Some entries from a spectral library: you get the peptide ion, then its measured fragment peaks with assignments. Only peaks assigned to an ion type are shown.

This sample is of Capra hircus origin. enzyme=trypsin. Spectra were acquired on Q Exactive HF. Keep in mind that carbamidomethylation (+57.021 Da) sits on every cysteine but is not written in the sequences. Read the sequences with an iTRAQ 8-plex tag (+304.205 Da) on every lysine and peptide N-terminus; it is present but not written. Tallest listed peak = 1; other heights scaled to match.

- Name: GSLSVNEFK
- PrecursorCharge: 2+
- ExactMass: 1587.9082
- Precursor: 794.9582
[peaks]
102.055 [0.080] [immonium E]
305.209 [0.259] [tag ion]
362.230 [0.760] [b1]
391.161 [0.083] [internal NEF]
421.268 [0.350] [a2]
430.191 [0.098] [internal SVNE]
431.255 [0.305] [b2-H2O]
449.263 [1.000] [b2]
451.314 [0.678] [y1]
534.352 [0.398] [a3]
544.337 [0.234] [b3-H2O]
562.346 [0.643] [b3]
598.381 [0.383] [y2]
621.384 [0.220] [a4]
631.367 [0.725] [b4-H2O]
649.378 [0.990] [b4]
720.451 [0.242] [a5]
727.423 [0.160] [y3]
730.434 [0.328] [b5-H2O]
748.445 [0.352] [b5]
785.950 [0.081] [parent-H2O^2]
786.440 [0.053] [parent-NH3^2]
841.472 [0.310] [y4]
862.488 [0.584] [b6]
940.532 [0.135] [y5]
963.539 [0.197] [a7]
991.533 [0.669] [b7]
1027.571 [0.140] [y6]
1110.603 [0.105] [a8]
1120.595 [0.054] [b8-H2O]
1138.599 [0.173] [b8]
1140.647 [0.074] [y7]
1227.688 [0.057] [y8]
//
Posterior probability: 99%

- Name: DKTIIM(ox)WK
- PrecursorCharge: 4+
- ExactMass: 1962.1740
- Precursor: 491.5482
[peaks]
159.091 [0.387] [immonium W]
305.208 [0.288] [tag ion]
310.687 [0.036] [y2-NH3^2]
420.234 [0.219] [b1]
426.770 [0.409] [b2^2]
451.316 [0.468] [y1]
468.289 [0.641] [b3-H2O^2]
475.551 [0.035] [parent-CH4SO^4]
477.293 [1.000] [b3^2]
533.836 [0.455] [b4^2]
590.384 [0.118] [b5^2]
637.391 [0.194] [y2]
720.428 [0.074] [y3-CH4SO]
784.440 [0.045] [y3]
//
Posterior probability: 99%

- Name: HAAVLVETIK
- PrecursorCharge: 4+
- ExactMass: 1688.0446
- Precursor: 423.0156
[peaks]
102.055 [0.224] [immonium E]
110.071 [0.225] [immonium H]
221.638 [0.231] [b1^2]
242.151 [0.049] [internal AAV]
257.156 [0.465] [b2^2]
277.184 [0.060] [y7^4]
292.675 [0.950] [b3^2]
305.211 [0.122] [tag ion]
342.209 [1.000] [b4^2]
398.751 [0.203] [b5^2]
442.270 [0.079] [b1]
451.315 [0.585] [y1]
513.307 [0.077] [b2]
564.396 [0.072] [y2]
584.342 [0.234] [b3]
683.416 [0.260] [b4]
//
Posterior probability: 99%

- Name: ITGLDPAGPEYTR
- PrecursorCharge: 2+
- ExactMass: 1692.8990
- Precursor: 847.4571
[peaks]
112.087 [0.020] [immonium R-NH3]
136.076 [0.041] [immonium Y]
175.119 [0.088] [y1]
199.109 [0.017] [internal PE-CO]
226.119 [0.035] [internal PAG]
227.104 [0.035] [internal PE]
284.125 [0.038] [internal DPA]
286.138 [0.017] [internal GLD]
390.164 [0.018] [internal PEY]
390.297 [0.050] [a1]
418.293 [0.197] [b1]
422.201 [0.018] [y3-NH3]
439.228 [0.058] [y3]
501.333 [0.019] [b2-H2O]
519.346 [0.021] [b2]
576.359 [0.032] [b3]
648.302 [0.022] [y5-NH3]
665.326 [0.017] [y5]
689.456 [0.027] [b4]
705.322 [0.042] [y6-NH3]
722.342 [0.038] [y6]
793.388 [0.026] [y7]
804.475 [0.102] [b5]
872.428 [0.036] [y8-H2O]
873.411 [0.057] [y8-NH3]
890.437 [1.000] [y8]
1005.450 [0.032] [y9]
1175.569 [0.037] [y11]
1276.627 [0.104] [y12]
//
Posterior probability: 99%